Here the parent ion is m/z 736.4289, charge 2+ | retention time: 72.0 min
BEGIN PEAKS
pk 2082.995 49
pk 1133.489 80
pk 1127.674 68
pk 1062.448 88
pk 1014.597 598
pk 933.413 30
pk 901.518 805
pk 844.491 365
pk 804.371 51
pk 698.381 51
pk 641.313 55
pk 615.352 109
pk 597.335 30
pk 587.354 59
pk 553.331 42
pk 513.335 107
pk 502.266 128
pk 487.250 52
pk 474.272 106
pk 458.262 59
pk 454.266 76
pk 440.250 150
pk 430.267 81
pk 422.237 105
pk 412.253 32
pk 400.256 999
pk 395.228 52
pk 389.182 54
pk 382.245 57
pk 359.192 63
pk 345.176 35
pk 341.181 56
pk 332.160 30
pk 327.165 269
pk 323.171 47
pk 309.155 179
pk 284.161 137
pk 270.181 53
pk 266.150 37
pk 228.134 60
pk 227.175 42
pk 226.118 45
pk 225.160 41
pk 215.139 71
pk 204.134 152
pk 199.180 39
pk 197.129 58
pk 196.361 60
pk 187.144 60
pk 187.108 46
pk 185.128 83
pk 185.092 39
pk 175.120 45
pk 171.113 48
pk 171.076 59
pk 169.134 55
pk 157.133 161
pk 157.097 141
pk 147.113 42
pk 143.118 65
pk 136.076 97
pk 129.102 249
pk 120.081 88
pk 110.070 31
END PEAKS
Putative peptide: GVSTILGPYALPVGK 99%
Modified residues: none; Molecular formula: C69H114N16O19; Bonds covered: 9 of 14; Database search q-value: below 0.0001; Source protein: Small ribosomal subunit protein mS41 (SMACR_02530, A0A8S8ZLV9); Residues: 169-183; Taxon: Sordaria macrospora; Order taken from the database: G1-V2, S3-T4, P8-A10, P12-V13
What each peak is: {"129.102": "a2", "136.076": "imm(Y)", "143.118": "int LG-CO", "147.113": "y1", "157.097": "b2", "157.133": "int AL-CO", "169.134": "int PV-CO", "171.113": "int LG", "185.128": "int AL", "187.108": "y2-NH3", "187.144": "int TI-CO", "197.129": "int PV", "199.180": "int IL-CO", "204.134": "y2", "215.139": "int TI", "226.118": "b3-H2O", "227.175": "int IL", "327.165": "b4-H2O", "332.160": "int PYA", "345.176": "b4", "382.245": "y4-H2O", "389.182": "int GPYA", "400.256": "y4", "430.267": "a5", "440.250": "b5-H2O", "458.262": "b5", "513.335": "y5", "553.331": "b6-H2O", "844.491": "y8", "901.518": "y9", "1014.597": "y10", "1127.674": "y11"}

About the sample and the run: Organism: Sordaria macrospora. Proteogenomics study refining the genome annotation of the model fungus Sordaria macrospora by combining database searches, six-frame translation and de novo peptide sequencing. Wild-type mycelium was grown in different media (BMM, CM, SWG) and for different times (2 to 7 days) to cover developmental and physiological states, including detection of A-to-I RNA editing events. Conditions of this sample: strain: R19027 (wild type); genotype: wild type; genome: PRJNA391581; material: mycelium; time: 7 days; medium: BMM liquid medium; method: trypsin digestion, pH 8. Protease: trypsin.